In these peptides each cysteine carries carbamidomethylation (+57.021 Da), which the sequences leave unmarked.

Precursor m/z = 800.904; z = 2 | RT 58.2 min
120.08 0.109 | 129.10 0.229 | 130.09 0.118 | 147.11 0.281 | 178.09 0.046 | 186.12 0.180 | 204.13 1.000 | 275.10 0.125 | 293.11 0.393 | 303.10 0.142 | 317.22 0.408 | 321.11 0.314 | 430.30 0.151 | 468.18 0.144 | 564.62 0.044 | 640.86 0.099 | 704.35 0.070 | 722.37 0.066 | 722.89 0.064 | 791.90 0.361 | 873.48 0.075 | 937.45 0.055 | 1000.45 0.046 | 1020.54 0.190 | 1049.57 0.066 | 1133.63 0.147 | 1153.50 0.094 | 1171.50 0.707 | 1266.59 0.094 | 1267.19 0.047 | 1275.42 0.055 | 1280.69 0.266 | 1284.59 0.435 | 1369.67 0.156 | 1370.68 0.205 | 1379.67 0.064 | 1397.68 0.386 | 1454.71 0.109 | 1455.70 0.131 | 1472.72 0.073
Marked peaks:
y1 147.11
y2 204.13
y3 317.22
y4 430.30
y8 873.48
y9 1020.54
y10 1133.63
y11 1280.69
y11²⁺ 640.86
b2 321.11
b3 468.18
b9 1171.50
b10 1284.59
b11 1397.68
b12 1454.71
y1-H2O 129.10
y1-NH3 130.09
y2-H2O 186.12
b2-H2O 303.10
b9-H2O 1153.50
b10-H2O 1266.59
b11-H2O 1379.67
a2 293.11
precursor-H2O²⁺ 791.90
F immonium 120.08
Peptide: [Acetyl]-DYFLFRDGDILGK - 0.99
Modifications: acetylation on the N-terminus; Share of listed intensity explained: 84%; Bonds covered: 8 of 12; Source protein: 10 kDa heat shock protein, mitochondrial (HSPE1, P61604); Location: 87-99; Taxon: Homo sapiens; Measured neutral mass: 1599.793 Da; Stretches of unproven order: D1-Y2, R6-D9

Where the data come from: The sample analysed here came from Homo sapiens. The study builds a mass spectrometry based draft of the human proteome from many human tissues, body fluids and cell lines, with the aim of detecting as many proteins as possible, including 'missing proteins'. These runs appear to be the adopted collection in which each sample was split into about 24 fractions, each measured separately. Proteins were subjected to digestion with trypsin. Peptide fragmentation: HCD.